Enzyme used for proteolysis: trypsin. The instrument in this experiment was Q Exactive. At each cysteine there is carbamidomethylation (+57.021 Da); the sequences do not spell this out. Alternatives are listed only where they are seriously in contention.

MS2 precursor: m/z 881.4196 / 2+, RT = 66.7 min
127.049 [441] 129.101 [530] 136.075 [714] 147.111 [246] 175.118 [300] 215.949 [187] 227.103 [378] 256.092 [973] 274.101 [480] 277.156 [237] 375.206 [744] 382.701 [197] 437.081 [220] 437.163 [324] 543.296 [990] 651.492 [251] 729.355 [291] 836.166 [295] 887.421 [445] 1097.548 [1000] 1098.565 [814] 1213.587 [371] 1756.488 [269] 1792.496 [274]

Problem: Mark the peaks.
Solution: 147.111 y1, 375.206 y3, 543.296 y5, 729.355 y7, 887.421 y9, 1097.548 y11, 274.101 b3, 437.163 b4, 129.101 y1-H2O, 127.049 b2-H2O, 256.092 b3-H2O, 227.103 internal EP, 136.075 immonium Y

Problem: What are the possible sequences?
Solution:
  GSEYLDPLGTGEPAPMK | 0.99

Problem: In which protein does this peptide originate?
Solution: Plastocyanin-like domain-containing protein (NITMOv2_4529, A0A0K2GIY6), residues 299 to 315.